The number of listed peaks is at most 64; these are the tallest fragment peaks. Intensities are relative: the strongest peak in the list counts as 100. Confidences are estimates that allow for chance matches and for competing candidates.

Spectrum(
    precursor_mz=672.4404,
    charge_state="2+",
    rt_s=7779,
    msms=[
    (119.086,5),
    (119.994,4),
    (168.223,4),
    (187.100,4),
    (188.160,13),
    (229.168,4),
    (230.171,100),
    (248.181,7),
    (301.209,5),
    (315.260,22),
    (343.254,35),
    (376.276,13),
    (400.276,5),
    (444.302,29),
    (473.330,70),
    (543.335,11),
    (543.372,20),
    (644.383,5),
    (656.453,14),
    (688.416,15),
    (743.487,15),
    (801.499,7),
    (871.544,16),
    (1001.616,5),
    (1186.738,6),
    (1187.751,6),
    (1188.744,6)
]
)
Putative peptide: (+229.16)-LTVLSQPK(+229.16)
Estimated confidence: 99%
Precursor mass error: +5.4 ppm; Bonds covered: 7 of 7; Source protein: Igl protein (Igl, Q99M11); Position in protein: 126-133; Taxon: Mus musculus; Observed mass: 1342.866 Da; Order not fixed by the main ion series: none
Fragment assignments:
| m/z | ion |
|---|---|
| 230.171 | intact tag |
| 315.260 | a1 |
| 343.254 | b1 |
| 376.276 | y1 |
| 444.302 | b2 |
| 473.330 | y2 |
| 543.372 | b3 |
| 656.453 | b4 |
| 688.416 | y4 |
| 743.487 | b5 |
| 801.499 | y5 |
| 871.544 | b6 |
| 1001.616 | y7 |

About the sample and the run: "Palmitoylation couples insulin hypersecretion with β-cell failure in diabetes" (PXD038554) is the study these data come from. The sample was sourced from Mus musculus. Sample conditions: material: pancreatic islets; extract: acyl-RAC palmitoylated protein enrichment. Protease for the digest: trypsin. Measured on Q Exactive HF.